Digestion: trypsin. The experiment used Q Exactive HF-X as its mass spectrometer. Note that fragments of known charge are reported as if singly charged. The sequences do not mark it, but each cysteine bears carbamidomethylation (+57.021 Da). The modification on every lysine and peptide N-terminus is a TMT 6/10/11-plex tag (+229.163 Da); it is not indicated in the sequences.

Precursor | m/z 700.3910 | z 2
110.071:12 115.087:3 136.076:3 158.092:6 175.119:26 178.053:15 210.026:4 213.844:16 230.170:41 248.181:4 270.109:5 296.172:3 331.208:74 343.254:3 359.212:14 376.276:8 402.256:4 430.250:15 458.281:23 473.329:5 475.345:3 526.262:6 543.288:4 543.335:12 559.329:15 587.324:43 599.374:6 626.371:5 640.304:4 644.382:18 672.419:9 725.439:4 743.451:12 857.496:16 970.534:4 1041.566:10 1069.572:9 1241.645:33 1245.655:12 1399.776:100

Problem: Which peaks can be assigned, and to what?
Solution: [(175.12, "y1 +R"), (331.21, "y3 +GV"), (543.29, "y5 +PD"), (970.53, "y9"), (1041.57, "y10 +A"), (359.21, "b1 +E"), (430.25, "b2 +A"), (543.34, "b3 +L"), (644.38, "b4 +T"), (743.45, "b5 +V"), (857.50, "b6 +N"), (1069.57, "b8 +PD"), (158.09, "y1-NH3"), (526.26, "y5-NH3"), (640.30, "y6-NH3"), (626.37, "b4-H2O"), (725.44, "b5-H2O"), (402.26, "a2"), (1399.78, "prec"), (270.11, "int PDG"), (230.17, "intact tag")]

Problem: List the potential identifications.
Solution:
  EALTVNPDGVR (very high)

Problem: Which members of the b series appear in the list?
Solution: b1, b2, b3, b4, b5, b6 and b8.

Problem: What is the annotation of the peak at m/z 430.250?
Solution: Identity of m/z 430.250: b2 - the first 2 residues (EA), charge 1+.